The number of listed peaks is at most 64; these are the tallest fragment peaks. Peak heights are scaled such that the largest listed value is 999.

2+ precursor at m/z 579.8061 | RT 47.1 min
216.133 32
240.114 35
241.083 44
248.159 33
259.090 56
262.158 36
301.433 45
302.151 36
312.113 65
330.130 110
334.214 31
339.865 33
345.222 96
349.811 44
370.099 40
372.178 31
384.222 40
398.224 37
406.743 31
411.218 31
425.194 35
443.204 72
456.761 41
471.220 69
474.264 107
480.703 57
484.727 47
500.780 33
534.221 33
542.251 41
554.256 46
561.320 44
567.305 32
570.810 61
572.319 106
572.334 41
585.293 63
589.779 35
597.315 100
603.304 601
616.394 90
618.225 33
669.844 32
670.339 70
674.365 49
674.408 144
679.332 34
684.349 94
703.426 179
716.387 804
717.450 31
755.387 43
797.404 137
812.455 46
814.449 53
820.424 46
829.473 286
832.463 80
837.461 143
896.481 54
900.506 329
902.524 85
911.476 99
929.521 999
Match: EEALIEEVAR, probability 90%
Modified residues: none
Precursor error: +4.2 ppm
Bonds covered: 6 of 9
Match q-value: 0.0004
Protein match: MYB binding protein 1a (MYBBP1A, E1BKX3)
Protein positions: 472-481
Measured neutral mass: 1157.598 Da
Order not fixed by the main ion series: V8-R10
Fragment annotation:
241.083 b_2-H2O
259.090 b_2
312.113 b_3-H2O
330.130 b_3
345.222 y_3
425.194 b_4-H2O
474.264 y_4
585.293 y_5-H2O
603.304 y_5
716.387 y_6
812.455 y_7-NH3
829.473 y_7
900.506 y_8

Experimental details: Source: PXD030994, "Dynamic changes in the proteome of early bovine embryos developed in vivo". Organism of origin: Bos taurus. Sample conditions: strain: Holstein (donor dams); material: pooled embryos; setting: developed in vivo; time: blastocyst. Proteins were proteolysed with trypsin. The spectra were recorded on timsTOF Pro.